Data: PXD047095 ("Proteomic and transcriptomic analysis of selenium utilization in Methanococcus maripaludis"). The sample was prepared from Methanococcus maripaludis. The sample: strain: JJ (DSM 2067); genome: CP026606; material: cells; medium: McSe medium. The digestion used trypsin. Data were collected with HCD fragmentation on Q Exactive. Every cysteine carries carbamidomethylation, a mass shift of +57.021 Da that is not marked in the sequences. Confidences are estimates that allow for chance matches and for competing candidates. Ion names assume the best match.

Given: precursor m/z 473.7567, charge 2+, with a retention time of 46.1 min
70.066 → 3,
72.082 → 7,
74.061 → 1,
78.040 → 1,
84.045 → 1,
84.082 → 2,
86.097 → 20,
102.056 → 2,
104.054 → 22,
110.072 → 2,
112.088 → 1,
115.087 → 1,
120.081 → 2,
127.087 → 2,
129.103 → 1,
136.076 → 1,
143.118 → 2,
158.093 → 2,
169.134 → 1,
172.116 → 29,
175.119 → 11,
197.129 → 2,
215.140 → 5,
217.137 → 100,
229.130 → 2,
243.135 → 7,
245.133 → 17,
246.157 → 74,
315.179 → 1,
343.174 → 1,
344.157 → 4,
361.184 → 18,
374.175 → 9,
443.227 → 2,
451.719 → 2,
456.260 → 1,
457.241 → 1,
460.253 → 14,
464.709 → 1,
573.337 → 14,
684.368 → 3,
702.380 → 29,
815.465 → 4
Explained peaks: {"y1": 175.119, "y2": 246.157, "y3": 361.184, "y4": 460.253, "y5": 573.337, "y6": 702.380, "y7": 815.465, "b2": 245.133, "b3": 374.175, "y1-NH3": 158.093, "y2-NH3": 229.130, "y3-H2O": 343.174, "y3-NH3": 344.157, "y4-NH3": 443.227, "y6-H2O": 684.368, "a2": 217.137, "IE-CO internal": 215.140, "IE internal": 243.135, "imm. V": 72.082, "imm. E-H2O": 84.045, "imm. L/I": 86.097, "imm. E": 102.056, "imm. M": 104.054, "imm. R-NH3": 112.088}
Candidate: MIEIVDAR [99%]
Modifications: none
Precursor error: +3.7 ppm
Backbone bonds with an ion: 7 of 7
Protein: DNA-directed RNA polymerase subunit Rpo1C (rpo1C, Q6LXI7)
Residues: 97-104
Measured neutral mass: 945.499 Da
Order not fixed by the main ion series: none